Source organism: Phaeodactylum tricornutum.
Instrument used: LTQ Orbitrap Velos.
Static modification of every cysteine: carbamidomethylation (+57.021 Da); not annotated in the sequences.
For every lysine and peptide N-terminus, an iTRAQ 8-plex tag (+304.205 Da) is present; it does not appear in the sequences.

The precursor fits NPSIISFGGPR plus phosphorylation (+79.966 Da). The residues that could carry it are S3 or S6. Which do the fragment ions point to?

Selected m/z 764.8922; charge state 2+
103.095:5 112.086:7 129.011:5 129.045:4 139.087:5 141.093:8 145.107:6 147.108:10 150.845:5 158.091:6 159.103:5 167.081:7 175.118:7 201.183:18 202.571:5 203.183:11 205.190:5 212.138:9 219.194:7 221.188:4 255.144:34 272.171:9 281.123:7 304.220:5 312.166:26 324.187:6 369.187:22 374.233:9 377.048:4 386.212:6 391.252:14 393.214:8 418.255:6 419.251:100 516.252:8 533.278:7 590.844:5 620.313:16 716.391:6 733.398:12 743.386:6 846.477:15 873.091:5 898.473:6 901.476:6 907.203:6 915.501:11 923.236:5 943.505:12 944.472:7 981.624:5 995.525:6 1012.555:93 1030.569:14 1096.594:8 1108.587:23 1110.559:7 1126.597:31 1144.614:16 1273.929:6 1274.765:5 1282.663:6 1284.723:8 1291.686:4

When tested against y6 at 620.313, y7 at 733.398 and y8 at 846.477, the placement at S3 holds and the placement at S6 does not. NPS[+79.9663]IISFGGPR, modified at S3.

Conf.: confident, 99%
Interpreted peaks:
  112.09 imm R-NH3
  158.09 y1-NH3
  175.12 y1
  255.14 y2-NH3
  272.17 y2
  312.17 y3-NH3
  369.19 y4-NH3
  386.21 y4
  391.25 a1
  419.25 b1
  516.25 y5-NH3
  533.28 y5
  620.31 y6
  733.40 y7
  846.48 y8
  915.50 y9-H3PO4
  1012.56 y10-H3PO4